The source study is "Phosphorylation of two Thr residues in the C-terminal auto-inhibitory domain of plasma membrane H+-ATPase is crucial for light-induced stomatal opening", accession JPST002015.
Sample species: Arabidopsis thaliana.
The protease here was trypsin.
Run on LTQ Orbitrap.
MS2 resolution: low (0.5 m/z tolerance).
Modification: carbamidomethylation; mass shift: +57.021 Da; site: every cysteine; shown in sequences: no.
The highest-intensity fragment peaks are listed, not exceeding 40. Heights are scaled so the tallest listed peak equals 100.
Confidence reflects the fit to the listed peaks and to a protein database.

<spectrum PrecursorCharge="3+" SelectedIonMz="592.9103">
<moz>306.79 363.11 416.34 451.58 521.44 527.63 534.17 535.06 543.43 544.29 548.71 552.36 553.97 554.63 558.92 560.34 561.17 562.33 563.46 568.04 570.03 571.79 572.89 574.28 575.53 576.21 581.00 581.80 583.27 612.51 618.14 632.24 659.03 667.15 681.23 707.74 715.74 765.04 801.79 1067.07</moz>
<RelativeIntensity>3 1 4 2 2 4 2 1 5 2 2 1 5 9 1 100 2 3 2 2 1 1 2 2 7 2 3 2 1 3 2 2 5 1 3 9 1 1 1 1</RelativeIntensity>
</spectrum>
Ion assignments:
416.34	y(3)
612.51	y(5)
306.79	y(5)++
707.74	y(11)++
534.17	b(9)-H3PO4++
574.28	b(9)-H2O++
560.34	precursor-H3PO4+++
ID: FTNPS(ph)PCNS(ph)PVLQR, near certain, 99%
Molecular formula: C69H111N21O28P2S | Calculated mass: 1775.7103 Da | Share of listed intensity explained: 60% | Bond coverage: 3 of 13 | Stretches of unproven order: F1-N3, P4-S9, P10-V11, L12-R14